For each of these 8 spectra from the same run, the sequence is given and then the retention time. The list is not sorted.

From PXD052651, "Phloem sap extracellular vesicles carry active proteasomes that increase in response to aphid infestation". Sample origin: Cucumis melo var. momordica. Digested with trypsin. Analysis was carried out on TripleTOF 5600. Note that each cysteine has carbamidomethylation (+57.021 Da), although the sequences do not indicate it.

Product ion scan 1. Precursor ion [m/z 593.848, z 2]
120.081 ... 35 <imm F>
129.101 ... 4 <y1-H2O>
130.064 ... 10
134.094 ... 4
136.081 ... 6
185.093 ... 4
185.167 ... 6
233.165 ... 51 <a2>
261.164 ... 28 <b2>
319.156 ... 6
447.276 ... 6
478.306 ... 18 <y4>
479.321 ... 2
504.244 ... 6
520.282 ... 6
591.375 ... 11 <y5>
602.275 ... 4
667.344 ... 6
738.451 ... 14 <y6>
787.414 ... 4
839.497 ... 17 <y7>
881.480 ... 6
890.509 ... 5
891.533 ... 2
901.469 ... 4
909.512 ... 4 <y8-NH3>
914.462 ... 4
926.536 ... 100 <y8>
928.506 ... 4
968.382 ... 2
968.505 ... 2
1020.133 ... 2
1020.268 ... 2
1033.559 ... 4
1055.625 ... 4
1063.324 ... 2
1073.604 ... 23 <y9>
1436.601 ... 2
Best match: IFSTFIAFLK, probability 0.99
Eluted at 45.4 min

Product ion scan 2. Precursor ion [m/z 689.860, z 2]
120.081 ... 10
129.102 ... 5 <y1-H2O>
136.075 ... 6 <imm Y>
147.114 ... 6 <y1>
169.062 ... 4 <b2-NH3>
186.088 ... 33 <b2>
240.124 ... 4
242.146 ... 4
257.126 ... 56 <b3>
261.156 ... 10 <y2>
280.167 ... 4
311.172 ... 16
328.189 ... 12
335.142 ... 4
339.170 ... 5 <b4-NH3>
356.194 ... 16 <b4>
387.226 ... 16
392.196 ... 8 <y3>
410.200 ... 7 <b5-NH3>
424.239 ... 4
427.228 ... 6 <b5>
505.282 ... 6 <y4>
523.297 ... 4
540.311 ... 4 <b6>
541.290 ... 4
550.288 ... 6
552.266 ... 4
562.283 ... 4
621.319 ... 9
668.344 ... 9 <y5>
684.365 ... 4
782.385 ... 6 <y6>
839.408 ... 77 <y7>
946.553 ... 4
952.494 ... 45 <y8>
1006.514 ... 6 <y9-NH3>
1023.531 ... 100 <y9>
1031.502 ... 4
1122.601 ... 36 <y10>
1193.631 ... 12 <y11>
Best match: ANAVALGNYLMNK, probability 0.99
Eluted at 31.6 min

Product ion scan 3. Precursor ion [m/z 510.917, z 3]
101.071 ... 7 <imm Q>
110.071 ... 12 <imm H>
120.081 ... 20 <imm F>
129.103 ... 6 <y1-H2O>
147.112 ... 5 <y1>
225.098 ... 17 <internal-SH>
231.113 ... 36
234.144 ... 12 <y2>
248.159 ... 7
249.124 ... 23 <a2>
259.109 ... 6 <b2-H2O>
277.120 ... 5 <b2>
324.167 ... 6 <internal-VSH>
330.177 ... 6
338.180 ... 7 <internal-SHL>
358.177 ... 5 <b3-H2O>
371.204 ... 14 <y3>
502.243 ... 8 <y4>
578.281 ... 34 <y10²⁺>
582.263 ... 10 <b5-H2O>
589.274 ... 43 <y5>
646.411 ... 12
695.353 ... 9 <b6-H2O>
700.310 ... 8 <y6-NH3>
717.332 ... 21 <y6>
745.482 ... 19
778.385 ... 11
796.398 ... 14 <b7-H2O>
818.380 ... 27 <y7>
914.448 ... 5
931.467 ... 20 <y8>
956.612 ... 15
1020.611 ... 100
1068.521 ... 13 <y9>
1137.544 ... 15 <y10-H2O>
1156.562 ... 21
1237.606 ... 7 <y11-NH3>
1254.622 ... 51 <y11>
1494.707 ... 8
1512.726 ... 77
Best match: EFVSHLTQSMHSK, probability 0.99
Eluted at 21.2 min

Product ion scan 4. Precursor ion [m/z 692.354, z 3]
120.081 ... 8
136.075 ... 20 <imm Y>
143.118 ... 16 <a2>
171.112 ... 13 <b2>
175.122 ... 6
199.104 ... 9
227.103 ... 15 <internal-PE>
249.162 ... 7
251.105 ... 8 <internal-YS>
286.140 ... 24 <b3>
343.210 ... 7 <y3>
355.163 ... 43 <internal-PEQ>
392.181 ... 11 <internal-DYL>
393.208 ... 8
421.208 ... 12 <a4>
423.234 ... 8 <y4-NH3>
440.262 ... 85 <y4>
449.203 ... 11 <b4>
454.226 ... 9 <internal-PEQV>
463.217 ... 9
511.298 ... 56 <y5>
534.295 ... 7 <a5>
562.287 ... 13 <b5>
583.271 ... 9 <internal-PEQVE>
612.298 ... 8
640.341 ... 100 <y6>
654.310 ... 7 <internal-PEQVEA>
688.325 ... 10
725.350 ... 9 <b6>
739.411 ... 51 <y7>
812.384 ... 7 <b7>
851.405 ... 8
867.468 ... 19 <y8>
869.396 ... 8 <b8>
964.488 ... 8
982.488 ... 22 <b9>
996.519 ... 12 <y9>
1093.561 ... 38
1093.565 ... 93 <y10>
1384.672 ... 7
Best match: AVDYLYSGIPEQVEAPPAR, probability 0.99
Eluted at 32.9 min

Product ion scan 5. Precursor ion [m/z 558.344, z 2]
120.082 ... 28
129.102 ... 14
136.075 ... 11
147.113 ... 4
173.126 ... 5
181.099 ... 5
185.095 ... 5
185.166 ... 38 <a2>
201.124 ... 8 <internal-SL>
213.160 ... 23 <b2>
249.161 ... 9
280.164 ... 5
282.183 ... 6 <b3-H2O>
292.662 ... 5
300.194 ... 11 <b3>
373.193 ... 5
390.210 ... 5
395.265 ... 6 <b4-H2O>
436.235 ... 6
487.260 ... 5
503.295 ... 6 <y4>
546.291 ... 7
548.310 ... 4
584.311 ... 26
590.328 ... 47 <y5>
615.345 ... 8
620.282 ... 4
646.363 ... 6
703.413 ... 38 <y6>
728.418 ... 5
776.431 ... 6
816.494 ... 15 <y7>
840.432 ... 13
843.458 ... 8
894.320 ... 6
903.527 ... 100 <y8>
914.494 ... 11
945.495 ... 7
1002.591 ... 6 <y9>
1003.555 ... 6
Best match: IVSLISSQIR, probability 0.99
Eluted at 30.9 min

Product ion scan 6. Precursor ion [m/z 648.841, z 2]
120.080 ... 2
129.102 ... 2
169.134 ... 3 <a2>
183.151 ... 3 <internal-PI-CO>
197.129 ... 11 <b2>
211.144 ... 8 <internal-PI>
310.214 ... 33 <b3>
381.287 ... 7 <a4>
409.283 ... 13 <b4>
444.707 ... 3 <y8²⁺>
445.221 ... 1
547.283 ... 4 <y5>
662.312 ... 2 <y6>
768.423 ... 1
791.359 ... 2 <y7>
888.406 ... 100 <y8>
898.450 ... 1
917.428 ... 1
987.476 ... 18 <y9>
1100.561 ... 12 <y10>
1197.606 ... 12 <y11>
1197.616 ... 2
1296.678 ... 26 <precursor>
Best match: VPIVPEDGEVSR, probability 0.99
Eluted at 24.8 min

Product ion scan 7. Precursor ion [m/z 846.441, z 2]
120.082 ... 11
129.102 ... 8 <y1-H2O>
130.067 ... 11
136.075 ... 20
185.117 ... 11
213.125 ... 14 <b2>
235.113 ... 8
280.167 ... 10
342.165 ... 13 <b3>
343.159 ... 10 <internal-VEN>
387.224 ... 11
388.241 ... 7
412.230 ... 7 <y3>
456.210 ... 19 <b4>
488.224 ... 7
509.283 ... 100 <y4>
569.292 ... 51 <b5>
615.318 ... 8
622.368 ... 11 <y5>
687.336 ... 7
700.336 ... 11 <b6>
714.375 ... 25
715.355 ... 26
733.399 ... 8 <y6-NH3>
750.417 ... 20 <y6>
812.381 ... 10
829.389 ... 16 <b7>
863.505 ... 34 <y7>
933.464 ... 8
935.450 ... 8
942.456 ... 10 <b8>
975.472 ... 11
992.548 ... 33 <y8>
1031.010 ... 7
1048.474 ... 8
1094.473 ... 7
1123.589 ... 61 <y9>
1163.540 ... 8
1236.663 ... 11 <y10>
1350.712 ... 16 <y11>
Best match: (+42.01)-AVENLMEIQIPHQK, probability 0.99
Eluted at 37.9 min

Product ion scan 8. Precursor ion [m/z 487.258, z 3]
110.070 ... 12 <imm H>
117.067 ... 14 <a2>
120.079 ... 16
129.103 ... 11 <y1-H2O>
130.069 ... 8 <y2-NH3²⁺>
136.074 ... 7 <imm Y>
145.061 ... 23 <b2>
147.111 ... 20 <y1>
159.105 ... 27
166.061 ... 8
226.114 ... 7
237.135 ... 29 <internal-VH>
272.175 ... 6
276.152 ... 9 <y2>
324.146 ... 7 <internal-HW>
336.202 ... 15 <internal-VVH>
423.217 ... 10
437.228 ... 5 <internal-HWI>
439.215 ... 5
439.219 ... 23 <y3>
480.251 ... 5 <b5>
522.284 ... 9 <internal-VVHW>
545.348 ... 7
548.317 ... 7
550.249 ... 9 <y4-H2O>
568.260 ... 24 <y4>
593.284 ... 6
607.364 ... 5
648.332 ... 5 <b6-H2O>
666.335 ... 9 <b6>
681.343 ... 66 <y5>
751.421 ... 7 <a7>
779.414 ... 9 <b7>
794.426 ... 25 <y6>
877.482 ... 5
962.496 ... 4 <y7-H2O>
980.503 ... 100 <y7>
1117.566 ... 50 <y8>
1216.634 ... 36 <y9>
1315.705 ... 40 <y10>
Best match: GSVVHWILEYEK, probability 0.99
Eluted at 33.8 min